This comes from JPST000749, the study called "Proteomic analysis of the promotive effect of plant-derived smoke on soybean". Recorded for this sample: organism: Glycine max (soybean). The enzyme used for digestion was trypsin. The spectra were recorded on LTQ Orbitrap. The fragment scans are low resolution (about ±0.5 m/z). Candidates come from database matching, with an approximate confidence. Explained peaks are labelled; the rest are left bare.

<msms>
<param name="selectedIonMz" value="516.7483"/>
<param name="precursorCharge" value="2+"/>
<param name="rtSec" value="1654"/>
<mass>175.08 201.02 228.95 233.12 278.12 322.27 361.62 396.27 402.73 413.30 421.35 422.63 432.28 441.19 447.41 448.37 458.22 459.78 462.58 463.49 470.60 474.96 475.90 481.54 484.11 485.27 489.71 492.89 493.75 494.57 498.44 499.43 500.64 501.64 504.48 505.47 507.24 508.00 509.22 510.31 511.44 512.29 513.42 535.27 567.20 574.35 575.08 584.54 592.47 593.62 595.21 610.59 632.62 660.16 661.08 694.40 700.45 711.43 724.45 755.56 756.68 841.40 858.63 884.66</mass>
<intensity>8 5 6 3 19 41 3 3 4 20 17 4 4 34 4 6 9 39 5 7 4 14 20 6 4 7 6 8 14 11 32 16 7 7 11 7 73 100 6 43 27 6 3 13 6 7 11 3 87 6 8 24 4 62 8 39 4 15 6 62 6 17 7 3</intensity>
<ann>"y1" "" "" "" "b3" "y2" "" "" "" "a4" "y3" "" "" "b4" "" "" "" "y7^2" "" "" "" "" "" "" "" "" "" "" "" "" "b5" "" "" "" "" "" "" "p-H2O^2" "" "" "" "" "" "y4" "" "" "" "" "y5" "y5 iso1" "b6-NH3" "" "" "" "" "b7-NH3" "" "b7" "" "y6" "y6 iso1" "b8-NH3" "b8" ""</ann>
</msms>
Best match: GGYYGNVFR
Reliability: confident
Monoisotopic mass: 1031.4825 Da
Precursor mass error: -0.4 ppm
Backbone bonds with an ion: 7 of 8
Measured neutral mass: 1031.482 Da